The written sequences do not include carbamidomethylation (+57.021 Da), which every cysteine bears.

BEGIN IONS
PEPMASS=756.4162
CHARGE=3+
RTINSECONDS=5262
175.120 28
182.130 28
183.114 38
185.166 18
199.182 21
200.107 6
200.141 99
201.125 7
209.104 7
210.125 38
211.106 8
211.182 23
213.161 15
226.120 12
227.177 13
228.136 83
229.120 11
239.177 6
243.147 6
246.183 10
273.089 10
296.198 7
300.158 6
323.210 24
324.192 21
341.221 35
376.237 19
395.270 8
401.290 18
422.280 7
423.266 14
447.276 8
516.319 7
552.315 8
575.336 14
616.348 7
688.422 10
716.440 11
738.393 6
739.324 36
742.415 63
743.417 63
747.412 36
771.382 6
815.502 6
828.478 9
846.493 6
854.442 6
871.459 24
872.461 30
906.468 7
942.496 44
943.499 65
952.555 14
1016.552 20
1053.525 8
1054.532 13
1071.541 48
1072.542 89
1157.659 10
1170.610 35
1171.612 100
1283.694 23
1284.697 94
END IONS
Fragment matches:
mz,ion
211.182,a2
239.177,b2
246.183,y2
376.237,b3
447.276,b4
575.336,b5
688.422,b6
738.393,y13-NH3^2
828.478,b8-H2O
846.493,b8
952.555,y9-CH4SO
1016.552,y9
Peptide: (+26)-VLHAQISAYNKPNEM(ox)VALVK - speculative
Neutral mass: 2266.227 Da

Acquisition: This one is from Bombyx mori. Sample conditions: material: whole animal; time: egg, freshly laid (white); stage: egg. Digest: trypsin. Spectra were recorded on Orbitrap Exploris 480 using HCD fragmentation.